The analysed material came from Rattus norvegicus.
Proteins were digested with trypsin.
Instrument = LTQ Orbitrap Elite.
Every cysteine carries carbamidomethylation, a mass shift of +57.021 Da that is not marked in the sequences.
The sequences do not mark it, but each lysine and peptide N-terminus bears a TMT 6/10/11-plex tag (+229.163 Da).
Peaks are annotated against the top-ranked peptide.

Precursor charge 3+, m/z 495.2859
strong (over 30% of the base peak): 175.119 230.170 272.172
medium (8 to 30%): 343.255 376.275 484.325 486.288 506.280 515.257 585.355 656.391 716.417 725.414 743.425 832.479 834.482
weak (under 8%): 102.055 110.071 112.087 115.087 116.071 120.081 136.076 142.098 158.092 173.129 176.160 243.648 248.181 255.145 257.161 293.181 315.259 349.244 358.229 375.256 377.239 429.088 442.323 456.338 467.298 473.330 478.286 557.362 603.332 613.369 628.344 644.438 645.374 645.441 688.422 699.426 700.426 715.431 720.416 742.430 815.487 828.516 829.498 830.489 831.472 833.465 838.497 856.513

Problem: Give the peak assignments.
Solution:
175.119	y(1)+ +R
272.172	y(2)+ +P
515.257	y(5)+ +GAD
628.344	y(6)+ +I
358.229	b(1)+ +Q
486.288	b(2)+ +Q
585.355	b(3)+ +V
656.391	b(4)+ +A
743.425	b(5)+ +S
856.513	b(6)+ +L
158.092	y(1)-NH3+
255.145	y(2)-NH3+
725.414	b(5)-H2O+
838.497	b(6)-H2O+
557.362	a(3)+
715.431	a(5)+
828.516	a(6)+
742.430	prec++
112.087	immonium R-NH3
230.170	intact tag

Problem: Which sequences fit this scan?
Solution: QQVASLIGADPR
Est. probability: 99%
Runners-up: none close

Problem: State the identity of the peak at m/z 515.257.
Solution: That peak, m/z 515.257, is y(5)+: the last 5 residues (GADPR), charge 1+.

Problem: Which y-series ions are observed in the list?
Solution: y1, y2, y5 and y6.